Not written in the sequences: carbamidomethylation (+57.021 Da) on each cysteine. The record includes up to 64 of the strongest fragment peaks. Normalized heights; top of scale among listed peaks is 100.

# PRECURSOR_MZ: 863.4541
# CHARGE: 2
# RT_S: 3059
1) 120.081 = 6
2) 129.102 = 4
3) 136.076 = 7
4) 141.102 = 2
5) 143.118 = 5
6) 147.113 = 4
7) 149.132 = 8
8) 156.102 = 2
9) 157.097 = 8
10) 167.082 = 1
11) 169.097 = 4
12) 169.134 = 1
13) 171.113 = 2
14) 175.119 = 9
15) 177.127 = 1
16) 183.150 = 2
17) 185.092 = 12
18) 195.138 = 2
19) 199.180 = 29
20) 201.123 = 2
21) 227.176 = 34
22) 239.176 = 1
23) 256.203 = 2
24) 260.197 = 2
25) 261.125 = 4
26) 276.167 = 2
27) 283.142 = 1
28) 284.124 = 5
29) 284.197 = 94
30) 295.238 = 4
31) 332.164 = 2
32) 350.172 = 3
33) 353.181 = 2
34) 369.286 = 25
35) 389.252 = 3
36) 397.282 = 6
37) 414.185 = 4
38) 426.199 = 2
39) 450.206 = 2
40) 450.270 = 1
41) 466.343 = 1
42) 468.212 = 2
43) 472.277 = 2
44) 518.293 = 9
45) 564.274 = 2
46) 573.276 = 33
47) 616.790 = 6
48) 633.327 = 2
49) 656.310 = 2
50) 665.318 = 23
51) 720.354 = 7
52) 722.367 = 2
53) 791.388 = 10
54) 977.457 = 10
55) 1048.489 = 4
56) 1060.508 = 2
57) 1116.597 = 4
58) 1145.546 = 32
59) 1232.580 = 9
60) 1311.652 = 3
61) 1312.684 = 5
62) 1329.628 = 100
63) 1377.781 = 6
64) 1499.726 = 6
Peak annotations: 141.10 (int(PA-CO)), 143.12 (int(LG-CO)), 157.10 (int(PS-CO)), 167.08 (int(PS-H2O)), 169.10 (int(PA)), 171.11 (int(LG)), 175.12 (y1+), 185.09 (int(PS)), 199.18 (a2+), 227.18 (b2+), 256.20 (a3+), 276.17 (y2+), 284.12 (int(PAD)), 284.20 (b3+), 353.18 (int(PSPA)), 369.29 (a4+), 389.25 (y3+), 397.28 (b4+), 426.20 (int(PADAA)), 468.21 (int(PSPAD)), 518.29 (y4+), 564.27 (y11-H2O++), 573.28 (y11++), 616.79 (y12++), 633.33 (y5+), 656.31 (y13-H2O++), 665.32 (y13++), 720.35 (y6+), 791.39 (y7+), 977.46 (y9+), 1048.49 (y10+), 1145.55 (y11+), 1232.58 (y12+), 1329.63 (y13+), 1499.73 (y15+)
Ranking:
1. LLGLPSPADAASDELTR, very high
Modifications: none | Molecular formula: C74H124N20O27 | Calculated monoisotopic mass: 1724.8945 Da | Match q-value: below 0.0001 | Species: Myxococcus xanthus | Observed mass: 1724.894 Da | Order not shown by the fragments: D9-A10

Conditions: Organism: Myxococcus xanthus DK 1622. The sample was digested using trypsin. Analysis was carried out on Q Exactive.